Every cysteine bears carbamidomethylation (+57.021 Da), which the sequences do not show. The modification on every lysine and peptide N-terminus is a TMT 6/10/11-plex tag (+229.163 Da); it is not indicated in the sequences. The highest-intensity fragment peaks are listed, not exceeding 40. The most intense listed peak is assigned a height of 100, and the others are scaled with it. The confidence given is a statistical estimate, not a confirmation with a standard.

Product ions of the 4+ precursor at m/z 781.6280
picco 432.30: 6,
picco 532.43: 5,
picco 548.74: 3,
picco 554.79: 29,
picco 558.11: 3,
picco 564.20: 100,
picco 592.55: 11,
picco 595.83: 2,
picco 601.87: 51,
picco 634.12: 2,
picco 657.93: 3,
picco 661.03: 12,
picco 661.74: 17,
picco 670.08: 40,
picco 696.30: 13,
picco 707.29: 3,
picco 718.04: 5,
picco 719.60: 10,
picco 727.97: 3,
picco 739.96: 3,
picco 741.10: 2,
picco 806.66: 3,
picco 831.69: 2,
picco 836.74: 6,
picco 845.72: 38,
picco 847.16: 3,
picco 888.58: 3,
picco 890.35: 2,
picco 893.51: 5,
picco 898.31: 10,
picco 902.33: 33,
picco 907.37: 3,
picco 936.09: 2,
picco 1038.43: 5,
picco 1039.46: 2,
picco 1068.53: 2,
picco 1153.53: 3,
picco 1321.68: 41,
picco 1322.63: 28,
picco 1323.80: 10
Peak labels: 432.30 y4, 532.43 b8²⁺, 564.20 b13³⁺, 601.87 b14³⁺, 657.93 b16³⁺, 661.74 y12²⁺, 670.08 b10²⁺, 696.30 b17³⁺, 707.29 y6, 718.04 y13²⁺, 719.60 b11²⁺ or b5-NH3, 739.96 b18³⁺, 806.66 b20³⁺, 845.72 b13²⁺, 898.31 b22³⁺, 902.33 b14²⁺, 907.37 y8, 1038.43 y9, 1039.46 y9 13C, 1153.53 y10, 1321.68 y12, 1322.63 y12 13C
Best candidate: RVPGPVVECDVDHIPADMEACDIGSR
ID confidence: very likely
Next best: none
PTMs: only the fixed ones
Mass error: +1.4 ppm
Share of listed intensity explained: 81%
Backbone bonds with an ion: 9 of 25
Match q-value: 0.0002
Order taken from the database: R1-E8, C9-D10, V11-H13, P15-A16, E19-A20, C21-D22, I23-R26

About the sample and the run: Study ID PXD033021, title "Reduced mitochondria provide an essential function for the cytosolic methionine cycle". Source species: Paratrimastix pyriformis. Recorded for this sample: material: cells; tmt channels: differential centrifugation subcellular fractions (LOPIT). The enzyme used for digestion was trypsin. Fragmentation: CID; instrument: Orbitrap Fusion. Fragment masses are of low resolution, good to about 0.5 m/z.